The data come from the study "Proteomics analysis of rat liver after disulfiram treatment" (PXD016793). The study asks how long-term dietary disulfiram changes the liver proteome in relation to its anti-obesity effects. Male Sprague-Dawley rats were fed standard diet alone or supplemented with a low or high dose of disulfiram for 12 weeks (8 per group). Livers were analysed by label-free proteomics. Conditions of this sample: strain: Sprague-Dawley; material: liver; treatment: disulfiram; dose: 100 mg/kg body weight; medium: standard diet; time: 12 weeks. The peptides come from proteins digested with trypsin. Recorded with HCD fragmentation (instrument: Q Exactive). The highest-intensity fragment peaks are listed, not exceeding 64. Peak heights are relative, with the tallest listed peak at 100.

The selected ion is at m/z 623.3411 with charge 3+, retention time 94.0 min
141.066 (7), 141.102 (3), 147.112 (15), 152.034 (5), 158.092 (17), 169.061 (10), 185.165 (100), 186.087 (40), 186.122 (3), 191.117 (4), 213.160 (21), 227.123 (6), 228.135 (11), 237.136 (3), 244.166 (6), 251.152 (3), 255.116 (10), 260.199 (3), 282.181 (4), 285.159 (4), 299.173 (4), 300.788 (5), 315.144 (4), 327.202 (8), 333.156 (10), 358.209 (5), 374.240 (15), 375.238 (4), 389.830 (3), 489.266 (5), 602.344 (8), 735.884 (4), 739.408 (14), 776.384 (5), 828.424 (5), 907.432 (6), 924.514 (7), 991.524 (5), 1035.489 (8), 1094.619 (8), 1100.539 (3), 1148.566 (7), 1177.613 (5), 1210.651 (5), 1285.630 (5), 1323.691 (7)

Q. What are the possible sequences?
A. VINAFNDGLK[Carbamidomethyl]HLDNLK
Conf.: 90%

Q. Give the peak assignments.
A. 147.112 -> y1, 158.092 -> internal-NA-28, 185.165 -> a2, 186.087 -> internal-NA, 213.160 -> b2, 228.135 -> internal-IN, 251.152 -> internal-HL, 260.199 -> y2, 299.173 -> internal-INA, 327.202 -> b3, 333.156 -> internal-NAF, 374.240 -> y3, 489.266 -> y4, 602.344 -> y5, 735.884 -> y12(2+), 739.408 -> y6, 828.424 -> y14(2+), 924.514 -> y7, 1094.619 -> y9, 1323.691 -> y11

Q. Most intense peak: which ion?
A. mz=185.165; ion=a2; description=the first 2 residues (VI), charge 1+, minus CO

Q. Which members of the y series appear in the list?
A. y1, y2, y3, y4, y5, y6, y7, y9, y11, y12 and y14.

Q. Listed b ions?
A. b2 and b3.

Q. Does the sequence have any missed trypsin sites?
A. It has none.